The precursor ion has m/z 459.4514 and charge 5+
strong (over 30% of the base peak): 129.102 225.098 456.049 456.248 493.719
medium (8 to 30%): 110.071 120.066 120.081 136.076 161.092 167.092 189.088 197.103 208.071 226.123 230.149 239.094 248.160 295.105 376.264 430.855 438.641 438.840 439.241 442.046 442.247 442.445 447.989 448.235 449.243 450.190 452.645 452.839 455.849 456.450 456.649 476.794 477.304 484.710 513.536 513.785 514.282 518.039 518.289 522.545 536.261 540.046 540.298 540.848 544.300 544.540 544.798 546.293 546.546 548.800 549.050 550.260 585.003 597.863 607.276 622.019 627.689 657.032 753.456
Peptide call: SHSTQSRDSINKAKYLTKKT
Assignment confidence: confident
Mods: none
Calculated monoisotopic mass: 2292.2186 Da
Intensity explained: 50%
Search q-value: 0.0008
Taxon: Homo sapiens
Neutral mass: 2292.221 Da
Order not shown by the fragments: S3-T4, S6-S9, A13-K14, Y15-L16, T17-K18
Labelled peaks: {"225.098": "b2", "493.719": "b9^2", "456.049": "precursor-NH3^5", "456.248": "precursor-NH3^5 M+1", "110.071": "imm. H", "197.103": "a2", "477.304": "y4", "456.450": "precursor-NH3^5 M+2", "476.794": "y8^2", "455.849": "precursor-H2O^5", "248.160": "y2", "442.445": "y19^5 M+2", "627.689": "y16^3", "442.247": "y19^5 M+1", "230.149": "y2-H2O", "120.066": "y1", "442.046": "y19^5", "456.649": "precursor-NH3^5 M+3", "753.456": "y6", "597.863": "y10^2", "136.076": "imm. Y", "550.260": "b10^2", "484.710": "b9-H2O^2", "540.848": "y9^2", "607.276": "b11^2", "585.003": "y15^3"}

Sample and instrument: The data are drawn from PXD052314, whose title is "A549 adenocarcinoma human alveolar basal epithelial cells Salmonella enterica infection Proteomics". Organisms in this study: Escherichia coli and Homo sapiens. Was there a digestion step? No, the peptides were measured without protease treatment. MS instrument: Orbitrap Exploris 480 | fragmentation: HCD.